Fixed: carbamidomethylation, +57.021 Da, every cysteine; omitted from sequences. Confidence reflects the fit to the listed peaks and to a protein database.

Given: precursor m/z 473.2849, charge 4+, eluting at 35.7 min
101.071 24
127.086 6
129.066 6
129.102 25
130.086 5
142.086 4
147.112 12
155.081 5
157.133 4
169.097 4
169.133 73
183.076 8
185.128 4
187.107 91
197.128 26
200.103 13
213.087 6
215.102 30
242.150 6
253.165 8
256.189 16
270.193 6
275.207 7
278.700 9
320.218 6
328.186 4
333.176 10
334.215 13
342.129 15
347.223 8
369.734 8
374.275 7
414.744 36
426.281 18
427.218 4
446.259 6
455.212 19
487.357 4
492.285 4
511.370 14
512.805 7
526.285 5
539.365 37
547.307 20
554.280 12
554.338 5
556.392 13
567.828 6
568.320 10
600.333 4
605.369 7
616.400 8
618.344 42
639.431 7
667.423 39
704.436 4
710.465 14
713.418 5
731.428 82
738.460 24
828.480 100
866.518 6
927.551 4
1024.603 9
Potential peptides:
1) IRVGLQAQPVPDEIVKK (0.99)
PTMs: none; Molecular formula: C85H148N24O24; Cleavages seen: 14 of 16
Peak labels:
y7	828.48
y6	731.43
int PV-CO	169.13
b6	667.42
b5	539.37
y7++	414.74
int PV	197.13
y1-H2O	129.10
imm Q	101.07
b7	738.46
int PDEI	455.21
b4	426.28
int PDE	342.13
a7	710.47
a5	511.37
int QA	200.10
b6++	334.22
int PDEIV	554.28
y1	147.11
y10-NH3++	568.32
y9	1024.60
b2-NH3	253.17
y5	616.40
b7++	369.73
y9++	512.81
y2	275.21
a6	639.43
y3	374.28
int PD	213.09
y10-H2O++	567.83
b2	270.19
b2-NH3++	127.09
int LQ	242.15
b8	866.52
y1-NH3	130.09
y6-H2O	713.42
y8	927.55
y4	487.36

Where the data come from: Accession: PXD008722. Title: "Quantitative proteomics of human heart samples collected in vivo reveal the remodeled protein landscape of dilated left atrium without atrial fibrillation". Source species: Homo sapiens. Conditions of this sample: material: right atrium biopsy; clinical group: mitral valve regurgitation; fraction: 11. Protein digestion was performed with trypsin. The fragmentation method was HCD, and the measurements were made on Q Exactive.